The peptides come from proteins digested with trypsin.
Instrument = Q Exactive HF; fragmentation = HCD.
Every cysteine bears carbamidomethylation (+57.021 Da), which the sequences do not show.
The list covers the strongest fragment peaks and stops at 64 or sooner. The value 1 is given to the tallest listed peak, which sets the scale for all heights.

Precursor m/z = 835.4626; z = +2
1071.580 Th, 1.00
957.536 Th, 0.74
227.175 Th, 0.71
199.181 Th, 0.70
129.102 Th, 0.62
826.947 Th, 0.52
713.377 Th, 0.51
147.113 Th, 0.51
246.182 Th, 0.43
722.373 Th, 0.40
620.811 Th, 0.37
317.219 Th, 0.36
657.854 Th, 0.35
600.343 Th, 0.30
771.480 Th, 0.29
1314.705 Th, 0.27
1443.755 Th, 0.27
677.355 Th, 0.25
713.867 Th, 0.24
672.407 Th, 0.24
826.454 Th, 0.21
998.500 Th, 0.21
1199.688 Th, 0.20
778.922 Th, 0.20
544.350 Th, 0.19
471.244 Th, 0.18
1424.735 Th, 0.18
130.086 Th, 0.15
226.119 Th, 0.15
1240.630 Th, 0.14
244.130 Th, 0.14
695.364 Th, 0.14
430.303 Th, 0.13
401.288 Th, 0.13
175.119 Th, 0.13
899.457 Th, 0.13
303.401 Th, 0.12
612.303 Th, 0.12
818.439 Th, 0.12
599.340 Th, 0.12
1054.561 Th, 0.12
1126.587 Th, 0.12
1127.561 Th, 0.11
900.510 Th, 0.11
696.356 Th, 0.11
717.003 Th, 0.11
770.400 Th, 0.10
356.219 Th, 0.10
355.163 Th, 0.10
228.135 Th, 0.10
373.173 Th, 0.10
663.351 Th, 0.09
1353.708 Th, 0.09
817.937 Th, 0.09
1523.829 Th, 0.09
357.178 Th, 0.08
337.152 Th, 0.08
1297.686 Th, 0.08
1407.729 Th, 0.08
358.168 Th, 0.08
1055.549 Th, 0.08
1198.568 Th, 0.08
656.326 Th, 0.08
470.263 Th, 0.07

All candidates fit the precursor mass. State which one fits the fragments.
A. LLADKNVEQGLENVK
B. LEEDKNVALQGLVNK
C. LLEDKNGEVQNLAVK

C
b and y ions matched: 8 for A, 5 for B and 32 for C.

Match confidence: confident
Peak identities: 129.102 y1-18, 130.086 y1-17, 147.113 y1, 199.181 a2, 227.175 b2, 228.135 internal VQ, 244.130 internal DK, 246.182 y2, 317.219 y3, 355.163 internal EDK-18, 356.219 b3, 357.178 internal EVQ, 373.173 internal EDK, 430.303 y4, 470.263 y9-18(2+), 471.244 b4, 544.350 y5, 599.340 b5, 600.343 y11(2+), 612.303 b11-17(2+), 620.811 b11(2+), 657.854 y12(2+), 672.407 y6, 677.355 b12(2+), 695.364 b6-18, 696.356 b6-17, 713.377 b6, 713.867 y13-17(2+), 722.373 y13(2+), 770.400 b7, 771.480 y7, 778.922 y14(2+), 826.454 p-18(2+), 826.947 p-17(2+), 899.457 b8, 900.510 y8, 957.536 y9, 998.500 b9, 1054.561 y10-17, 1071.580 y10, 1126.587 b10, 1199.688 y11, 1240.630 b11, 1297.686 y12-17, 1314.705 y12, 1353.708 b12, 1407.729 b13-17, 1424.735 b13, 1443.755 y13, 1523.829 b14